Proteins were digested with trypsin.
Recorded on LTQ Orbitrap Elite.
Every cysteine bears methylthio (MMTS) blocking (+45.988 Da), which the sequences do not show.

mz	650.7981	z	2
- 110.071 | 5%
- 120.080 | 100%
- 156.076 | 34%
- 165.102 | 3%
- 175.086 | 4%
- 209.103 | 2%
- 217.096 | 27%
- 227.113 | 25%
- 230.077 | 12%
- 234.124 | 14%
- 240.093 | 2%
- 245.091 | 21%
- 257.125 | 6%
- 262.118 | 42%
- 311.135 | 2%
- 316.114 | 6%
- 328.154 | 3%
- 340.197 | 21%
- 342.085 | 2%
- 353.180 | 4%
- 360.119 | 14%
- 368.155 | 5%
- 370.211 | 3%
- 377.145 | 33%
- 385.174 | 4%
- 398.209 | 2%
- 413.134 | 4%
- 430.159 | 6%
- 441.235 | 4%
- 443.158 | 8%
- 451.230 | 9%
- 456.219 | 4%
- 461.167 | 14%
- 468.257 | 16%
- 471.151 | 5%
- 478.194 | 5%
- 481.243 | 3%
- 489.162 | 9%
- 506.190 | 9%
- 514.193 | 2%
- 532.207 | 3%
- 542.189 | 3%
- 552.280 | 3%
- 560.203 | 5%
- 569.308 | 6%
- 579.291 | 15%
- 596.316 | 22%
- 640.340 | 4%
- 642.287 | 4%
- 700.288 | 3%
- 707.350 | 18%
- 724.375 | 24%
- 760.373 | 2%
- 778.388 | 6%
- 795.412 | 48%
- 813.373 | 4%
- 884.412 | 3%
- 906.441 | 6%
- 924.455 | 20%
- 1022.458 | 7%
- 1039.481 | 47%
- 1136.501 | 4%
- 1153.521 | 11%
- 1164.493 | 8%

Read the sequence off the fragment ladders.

The 2+ precursor ion, m/z 650.7981, has neutral mass 1299.582 Da.

y ladder, starting at 19.018 for water plus a proton, read from the C-terminus:
y1 156.076: +137.058 = H
y2 227.113: +71.037 = A
y3 340.197: +113.084 = L/I
y4 468.257: +128.060 = Q
y5 596.316: +128.059 = Q
y6 724.375: +128.059 = Q
y7 795.412: +71.037 = A
y8 924.455: +129.043 = E
y9 1039.481: +115.026 = D
y10 1153.521: +114.040 = N
How far from the last y ion to MH+? 147.07 = F

b series | from N-terminus | start H+ (1.007):
b2 262.118: +261.111 = a gap that may be F + N (this step gives no order)
b3 377.145: +115.027 = D
b4 506.190: +129.045 = E

Record: peptide FNDEAQQQLAH, matched; mass 1299.584 Da, calculated. The mass differences alone cannot distinguish L from I.

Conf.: 0.99
Peak identities: H immonium at 110.07; F immonium at 120.08; y1 at 156.08; y2-H2O at 209.10; y2 at 227.11; int. ND at 230.08; a2 at 234.12; b2-NH3 at 245.09; int. QQ at 257.13; b2 at 262.12; int. DEA at 316.11; y3 at 340.20; b3-NH3 at 360.12; int. QQL at 370.21; b3 at 377.15; y7 2+ at 398.21; int. NDEA at 430.16; y4-NH3 at 451.23; int. AQQQ at 456.22; y4 at 468.26; a4 at 478.19; b4-NH3 at 489.16; b4 at 506.19; b5-NH3 at 560.20; y5-NH3 at 579.29; y5 at 596.32; p-NH3 2+ at 642.29; y6-NH3 at 707.35; y6 at 724.38; y7-NH3 at 778.39; y7 at 795.41; y8-H2O at 906.44; y8 at 924.46; y9-NH3 at 1022.46; y9 at 1039.48; y10-NH3 at 1136.50; y10 at 1153.52